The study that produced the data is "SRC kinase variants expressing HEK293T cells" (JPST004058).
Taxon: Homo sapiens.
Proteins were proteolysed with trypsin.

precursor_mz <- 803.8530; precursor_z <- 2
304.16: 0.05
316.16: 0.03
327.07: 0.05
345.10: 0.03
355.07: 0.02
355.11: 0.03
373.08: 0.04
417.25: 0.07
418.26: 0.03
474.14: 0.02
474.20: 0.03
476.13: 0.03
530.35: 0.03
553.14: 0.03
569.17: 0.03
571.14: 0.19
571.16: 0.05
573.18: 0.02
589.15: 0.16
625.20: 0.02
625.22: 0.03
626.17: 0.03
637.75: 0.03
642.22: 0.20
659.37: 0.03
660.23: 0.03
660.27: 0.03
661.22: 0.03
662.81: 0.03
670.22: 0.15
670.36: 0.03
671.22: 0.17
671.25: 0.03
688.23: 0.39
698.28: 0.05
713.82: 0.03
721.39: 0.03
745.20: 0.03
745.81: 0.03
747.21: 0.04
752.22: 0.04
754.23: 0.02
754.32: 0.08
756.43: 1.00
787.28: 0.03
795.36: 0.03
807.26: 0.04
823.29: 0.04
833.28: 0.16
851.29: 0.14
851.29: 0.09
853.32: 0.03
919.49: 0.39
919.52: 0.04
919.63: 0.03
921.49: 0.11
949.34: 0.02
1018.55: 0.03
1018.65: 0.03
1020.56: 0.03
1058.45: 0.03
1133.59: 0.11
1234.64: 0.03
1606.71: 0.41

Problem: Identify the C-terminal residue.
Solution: That is arginine (R).

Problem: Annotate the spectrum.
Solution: 756.43 y6, 1606.71 precursor, 919.49 y7, 688.23 b5, 571.14 b4-H2O, 589.15 b4, 833.28 b6-H2O, 670.22 b5-H2O, 851.29 b6, 1133.59 y9, 417.25 y3, 304.16 y2, 373.08 b2, 823.29 a6, 659.37 y5, 1018.55 y8, 1234.64 y10, 660.23 a5, 355.07 b2-H2O

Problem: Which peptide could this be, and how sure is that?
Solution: EY[Phospho]TDVYPEIIER
Conf.: secure
Alternatives: n/a

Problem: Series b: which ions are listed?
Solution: b2, b4, b5 and b6.

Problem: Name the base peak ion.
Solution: Assignment for m/z 756.43: y6, i.e. the last 6 residues (PEIIER), charge 1+.

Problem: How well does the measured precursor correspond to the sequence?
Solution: Calculation gives m/z 803.8555, hence an error of -3.1 ppm.